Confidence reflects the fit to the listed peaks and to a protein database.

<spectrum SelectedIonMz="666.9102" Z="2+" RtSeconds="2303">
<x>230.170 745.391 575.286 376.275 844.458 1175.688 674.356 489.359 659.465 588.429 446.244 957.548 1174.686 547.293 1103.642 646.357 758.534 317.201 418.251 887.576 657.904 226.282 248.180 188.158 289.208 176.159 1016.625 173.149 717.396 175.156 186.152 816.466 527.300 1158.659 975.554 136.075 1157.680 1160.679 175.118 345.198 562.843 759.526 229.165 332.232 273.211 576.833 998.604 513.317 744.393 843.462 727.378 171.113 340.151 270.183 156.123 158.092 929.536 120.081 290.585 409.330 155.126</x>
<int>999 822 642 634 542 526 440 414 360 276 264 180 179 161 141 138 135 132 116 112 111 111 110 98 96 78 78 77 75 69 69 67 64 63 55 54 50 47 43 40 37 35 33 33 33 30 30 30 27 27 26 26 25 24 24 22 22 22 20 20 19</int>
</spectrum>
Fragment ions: 376.275 y1, 489.359 y2, 588.429 y3, 659.465 y4, 758.534 y5, 887.576 y6, 1016.625 y7, 317.201 b1, 446.244 b2, 575.286 b3, 674.356 b4, 745.391 b5, 844.458 b6, 957.548 b7, 998.604 y7-H2O, 727.378 b5-H2O, 289.208 a1, 418.251 a2, 547.293 a3, 646.357 a4, 717.396 a5, 816.466 a6, 657.904 precursor-H2O++, 171.113 int(VA), 270.183 int(VAV), 230.170 whole tag
Rank 1: (+229.16)-SEEVAVLK(+229.16)
Posterior probability: 99%
PTMs: a TMT 6/10/11-plex tag on the N-terminus and a TMT 6/10/11-plex tag on K8; Molecular formula: C54[13C]8H107N11[15N]2O18; Monoisotopic mass: 1331.8066 Da; Mass error: -0.6 ppm; Cleavages seen: 7 of 7; Organism: Homo sapiens

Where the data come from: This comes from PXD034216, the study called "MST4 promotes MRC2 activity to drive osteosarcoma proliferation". Organism: Homo sapiens. Digest: trypsin. Spectra from Orbitrap Fusion, fragmentation method HCD.